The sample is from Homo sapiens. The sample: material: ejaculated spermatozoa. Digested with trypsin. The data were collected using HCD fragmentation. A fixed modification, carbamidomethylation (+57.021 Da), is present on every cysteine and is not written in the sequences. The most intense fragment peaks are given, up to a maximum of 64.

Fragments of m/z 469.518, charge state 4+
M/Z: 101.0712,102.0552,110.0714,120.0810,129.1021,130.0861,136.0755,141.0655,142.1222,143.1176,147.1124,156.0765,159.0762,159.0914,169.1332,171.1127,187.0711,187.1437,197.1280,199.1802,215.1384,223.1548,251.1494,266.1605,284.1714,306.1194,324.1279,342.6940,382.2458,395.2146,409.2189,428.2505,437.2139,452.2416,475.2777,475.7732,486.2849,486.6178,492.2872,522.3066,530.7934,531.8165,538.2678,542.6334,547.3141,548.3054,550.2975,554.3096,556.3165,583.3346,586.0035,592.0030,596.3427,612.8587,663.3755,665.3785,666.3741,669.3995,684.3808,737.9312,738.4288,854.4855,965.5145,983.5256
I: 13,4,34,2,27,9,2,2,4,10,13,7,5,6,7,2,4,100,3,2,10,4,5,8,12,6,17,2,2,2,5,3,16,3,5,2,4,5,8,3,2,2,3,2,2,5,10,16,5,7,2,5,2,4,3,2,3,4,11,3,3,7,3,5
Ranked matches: {"TLGEHIIKEGLTLWHK": "99%"}
Molecular formula: C87H139N23O23
Calculated monoisotopic mass: 1874.0414 Da
Explained intensity: 80%
From protein: A-kinase anchor protein 3 (AKAP3, O75969)
Neutral mass: 1874.043 Da
Stretches of unproven order: G3-E4, G10-L11, L13-W14
Fragment ions:
y1: 147.1124
y2: 284.1714
y4: 583.3346
y5: 684.3808
y5(2+): 342.6940
y7: 854.4855
y8: 983.5256
y9(2+): 556.3165
y10(2+): 612.8587
y11(2+): 669.3995
y12(2+): 737.9312
y12(3+): 492.2872
y14(3+): 554.3096
y15(3+): 592.0030
b2: 215.1384
b11(2+): 596.3427
y1-H2O: 129.1021
y1-NH3: 130.0861
y2-H2O: 266.1605
y3-H2O: 452.2416
y5-H2O: 666.3741
y8-H2O: 965.5145
y9-H2O(2+): 547.3141
b2-H2O: 197.1280
b10-H2O(2+): 530.7934
a2: 187.1437
internal LG-CO: 143.1176
internal GE-CO: 159.0762
internal LG: 171.1127
internal GE: 187.0711
internal HI-CO: 223.1548
internal HI: 251.1494
internal GEH-H2O: 306.1194
internal GEH: 324.1279
internal IKEG: 428.2505
internal LGEH: 437.2139
Imm-E: 102.0552
Imm-H: 110.0714
Imm-W: 159.0914
y12(2+) isotope: 738.4288